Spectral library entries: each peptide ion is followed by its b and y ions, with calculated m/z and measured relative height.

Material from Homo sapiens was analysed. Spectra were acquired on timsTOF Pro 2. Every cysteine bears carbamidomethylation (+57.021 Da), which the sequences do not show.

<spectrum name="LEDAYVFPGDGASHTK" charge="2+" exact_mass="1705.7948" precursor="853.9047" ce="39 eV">
<msms>
  <peak mz="243.134" intensity="19" annotation="b2"/>
  <peak mz="248.160" intensity="37" annotation="y2"/>
  <peak mz="358.161" intensity="54" annotation="b3"/>
  <peak mz="385.219" intensity="10" annotation="y3"/>
  <peak mz="429.198" intensity="35" annotation="b4"/>
  <peak mz="472.251" intensity="19" annotation="y4"/>
  <peak mz="592.261" intensity="100" annotation="b5"/>
  <peak mz="600.310" intensity="22" annotation="y6"/>
  <peak mz="691.330" intensity="70" annotation="b6"/>
  <peak mz="772.358" intensity="25" annotation="y8"/>
  <peak mz="838.398" intensity="8" annotation="b7"/>
  <peak mz="869.411" intensity="46" annotation="y9"/>
  <peak mz="1016.480" intensity="40" annotation="y10"/>
  <peak mz="1115.548" intensity="46" annotation="y11"/>
</msms>
</spectrum>

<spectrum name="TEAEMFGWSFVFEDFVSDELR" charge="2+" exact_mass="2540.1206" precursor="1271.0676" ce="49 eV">
<msms>
  <peak mz="562.218" intensity="79" annotation="b5"/>
  <peak mz="619.305" intensity="100" annotation="y5"/>
  <peak mz="718.373" intensity="19" annotation="y6"/>
  <peak mz="865.441" intensity="38" annotation="y7"/>
  <peak mz="952.387" intensity="69" annotation="b8"/>
</msms>
</spectrum>

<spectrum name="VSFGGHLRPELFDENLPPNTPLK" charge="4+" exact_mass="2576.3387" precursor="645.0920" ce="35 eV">
<msms>
  <peak mz="357.250" intensity="42" annotation="y3"/>
  <peak mz="383.727" intensity="100" annotation="y7^2"/>
  <peak mz="458.297" intensity="43" annotation="y4"/>
  <peak mz="585.278" intensity="50" annotation="b6"/>
  <peak mz="597.325" intensity="78" annotation="b11^2"/>
  <peak mz="669.393" intensity="78" annotation="y6"/>
  <peak mz="728.373" intensity="72" annotation="b13^2"/>
  <peak mz="766.446" intensity="90" annotation="y7"/>
  <peak mz="792.894" intensity="45" annotation="b14^2"/>
  <peak mz="849.915" intensity="82" annotation="b15^2"/>
  <peak mz="854.463" intensity="33" annotation="b8"/>
  <peak mz="906.457" intensity="55" annotation="b16^2"/>
</msms>
</spectrum>

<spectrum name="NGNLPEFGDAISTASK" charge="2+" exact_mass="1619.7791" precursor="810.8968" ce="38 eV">
<msms>
  <peak mz="286.115" intensity="100" annotation="b3"/>
  <peak mz="305.182" intensity="39" annotation="y3"/>
  <peak mz="399.199" intensity="96" annotation="b4"/>
  <peak mz="406.230" intensity="59" annotation="y4"/>
  <peak mz="493.262" intensity="54" annotation="y5"/>
  <peak mz="496.251" intensity="58" annotation="b5"/>
  <peak mz="606.346" intensity="10" annotation="y6"/>
  <peak mz="625.294" intensity="10" annotation="b6"/>
  <peak mz="677.383" intensity="80" annotation="y7"/>
  <peak mz="772.362" intensity="46" annotation="b7"/>
  <peak mz="792.410" intensity="34" annotation="y8"/>
  <peak mz="849.431" intensity="34" annotation="y9"/>
  <peak mz="944.411" intensity="36" annotation="b9"/>
  <peak mz="996.500" intensity="20" annotation="y10"/>
  <peak mz="1125.542" intensity="56" annotation="y11"/>
  <peak mz="1222.595" intensity="71" annotation="y12"/>
  <peak mz="1335.679" intensity="14" annotation="y13"/>
</msms>
</spectrum>

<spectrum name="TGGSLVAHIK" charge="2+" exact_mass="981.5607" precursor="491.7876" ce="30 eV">
<msms>
  <peak mz="260.197" intensity="100" annotation="y2"/>
  <peak mz="303.130" intensity="80" annotation="b4"/>
  <peak mz="397.256" intensity="55" annotation="y3"/>
  <peak mz="416.214" intensity="36" annotation="b5"/>
  <peak mz="468.293" intensity="42" annotation="y4"/>
  <peak mz="567.361" intensity="41" annotation="y5"/>
  <peak mz="586.320" intensity="32" annotation="b7"/>
  <peak mz="680.445" intensity="57" annotation="y6"/>
  <peak mz="723.378" intensity="45" annotation="b8"/>
  <peak mz="767.477" intensity="81" annotation="y7"/>
  <peak mz="824.499" intensity="75" annotation="y8"/>
  <peak mz="881.520" intensity="20" annotation="y9"/>
</msms>
</spectrum>

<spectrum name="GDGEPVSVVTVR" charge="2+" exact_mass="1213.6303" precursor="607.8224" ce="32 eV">
<msms>
  <peak mz="230.077" intensity="43" annotation="b3"/>
  <peak mz="274.187" intensity="68" annotation="y2"/>
  <peak mz="359.120" intensity="34" annotation="b4"/>
  <peak mz="375.235" intensity="28" annotation="y3"/>
  <peak mz="456.173" intensity="23" annotation="b5"/>
  <peak mz="474.303" intensity="40" annotation="y4"/>
  <peak mz="660.404" intensity="100" annotation="y6"/>
  <peak mz="759.472" intensity="31" annotation="y7"/>
  <peak mz="856.525" intensity="68" annotation="y8"/>
</msms>
</spectrum>

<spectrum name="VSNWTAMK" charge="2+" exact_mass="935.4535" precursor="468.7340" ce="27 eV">
<msms>
  <peak mz="278.153" intensity="100" annotation="y2"/>
  <peak mz="301.151" intensity="43" annotation="b3"/>
  <peak mz="349.190" intensity="65" annotation="y3"/>
  <peak mz="450.238" intensity="38" annotation="y4"/>
  <peak mz="487.230" intensity="38" annotation="b4"/>
  <peak mz="636.317" intensity="43" annotation="y5"/>
  <peak mz="750.360" intensity="84" annotation="y6"/>
  <peak mz="837.392" intensity="77" annotation="y7"/>
</msms>
</spectrum>

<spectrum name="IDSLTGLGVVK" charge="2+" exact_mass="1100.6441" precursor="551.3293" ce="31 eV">
<msms>
  <peak mz="229.118" intensity="28" annotation="b2"/>
  <peak mz="246.181" intensity="34" annotation="y2"/>
  <peak mz="316.150" intensity="32" annotation="b3"/>
  <peak mz="345.250" intensity="35" annotation="y3"/>
  <peak mz="402.271" intensity="6" annotation="y4"/>
  <peak mz="429.234" intensity="16" annotation="b4"/>
  <peak mz="515.355" intensity="21" annotation="y5"/>
  <peak mz="530.282" intensity="20" annotation="b5"/>
  <peak mz="572.377" intensity="55" annotation="y6"/>
  <peak mz="587.304" intensity="12" annotation="b6"/>
  <peak mz="673.424" intensity="100" annotation="y7"/>
  <peak mz="700.388" intensity="6" annotation="b7"/>
  <peak mz="757.409" intensity="12" annotation="b8"/>
  <peak mz="786.508" intensity="5" annotation="y8"/>
  <peak mz="856.477" intensity="6" annotation="b9"/>
  <peak mz="873.540" intensity="21" annotation="y9"/>
  <peak mz="988.567" intensity="31" annotation="y10"/>
</msms>
</spectrum>

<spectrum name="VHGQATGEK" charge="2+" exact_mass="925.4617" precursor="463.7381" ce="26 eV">
<msms>
  <peak mz="237.135" intensity="23" annotation="b2"/>
  <peak mz="276.155" intensity="25" annotation="y2"/>
  <peak mz="294.156" intensity="44" annotation="b3"/>
  <peak mz="434.225" intensity="42" annotation="y4"/>
  <peak mz="493.252" intensity="22" annotation="b5"/>
  <peak mz="633.320" intensity="21" annotation="y6"/>
  <peak mz="651.321" intensity="21" annotation="b7"/>
  <peak mz="690.342" intensity="100" annotation="y7"/>
  <peak mz="780.363" intensity="44" annotation="b8"/>
  <peak mz="827.401" intensity="9" annotation="y8"/>
</msms>
</spectrum>

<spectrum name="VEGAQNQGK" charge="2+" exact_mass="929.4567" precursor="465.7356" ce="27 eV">
<msms>
  <peak mz="229.118" intensity="73" annotation="b2"/>
  <peak mz="286.140" intensity="38" annotation="b3"/>
  <peak mz="332.193" intensity="42" annotation="y3"/>
  <peak mz="446.236" intensity="45" annotation="y4"/>
  <peak mz="485.235" intensity="10" annotation="b5"/>
  <peak mz="574.294" intensity="39" annotation="y5"/>
  <peak mz="645.331" intensity="59" annotation="y6"/>
  <peak mz="702.353" intensity="100" annotation="y7"/>
  <peak mz="831.396" intensity="39" annotation="y8"/>
</msms>
</spectrum>